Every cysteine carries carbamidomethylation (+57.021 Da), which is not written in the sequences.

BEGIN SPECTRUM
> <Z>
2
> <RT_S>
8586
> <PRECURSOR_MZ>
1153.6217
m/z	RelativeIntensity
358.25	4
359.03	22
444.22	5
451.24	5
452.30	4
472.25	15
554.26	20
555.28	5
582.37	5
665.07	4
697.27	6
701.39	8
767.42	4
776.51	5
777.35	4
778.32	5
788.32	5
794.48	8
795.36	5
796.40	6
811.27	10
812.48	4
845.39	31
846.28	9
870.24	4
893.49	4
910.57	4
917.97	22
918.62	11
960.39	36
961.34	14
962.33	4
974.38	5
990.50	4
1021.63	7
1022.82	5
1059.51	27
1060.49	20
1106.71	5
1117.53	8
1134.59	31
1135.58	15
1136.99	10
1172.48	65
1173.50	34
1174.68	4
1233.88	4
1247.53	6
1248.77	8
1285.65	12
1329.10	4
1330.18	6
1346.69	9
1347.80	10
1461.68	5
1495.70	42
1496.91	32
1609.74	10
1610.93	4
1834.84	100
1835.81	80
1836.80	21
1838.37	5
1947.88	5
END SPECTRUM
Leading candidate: MVQIPQNPLILVDGSSYLYR (prob. 0.99)
Formula: C105H168N26O30S | Theoretical neutral mass: 2305.2140 Da | Matched intensity: 77% | Backbone bonds with an ion: 12 of 19 | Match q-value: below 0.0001 | Taxon: Escherichia coli | Stretches of unproven order: M1-Q3, P5-Q6, P8-L9, S16-Y17, L18-R20
Fragment assignments: 359.03 b_3; 444.22 a_4; 451.24 y_3; 472.25 b_4; 697.27 b_6; 701.39 y_5; 788.32 y_6; 794.48 b_7-NH3; 796.40 y_14-H2O 2+; 811.27 b_7; 845.39 y_7; 846.28 y_7 isotope; 917.97 y_16 2+; 960.39 y_8; 961.34 y_8 isotope; 974.38 y_17 2+; 1021.63 b_9; 1022.82 b_9 isotope; 1059.51 y_9; 1060.49 y_9 isotope; 1106.71 a_10; 1117.53 b_10-NH3; 1134.59 b_10; 1135.58 b_10 isotope; 1172.48 y_10; 1173.50 y_10 isotope; 1247.53 b_11; 1285.65 y_11; 1346.69 b_12; 1461.68 b_13; 1495.70 y_13; 1609.74 y_14; 1610.93 y_14 isotope; 1834.84 y_16; 1835.81 y_16 isotope; 1947.88 y_17

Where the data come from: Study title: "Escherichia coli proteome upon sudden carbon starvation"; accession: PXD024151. This one is from Escherichia coli. Sample conditions: material: cells. Digest: trypsin. Recorded with CID fragmentation (instrument: LTQ Orbitrap Elite). The fragment scans are low resolution (about ±0.5 m/z).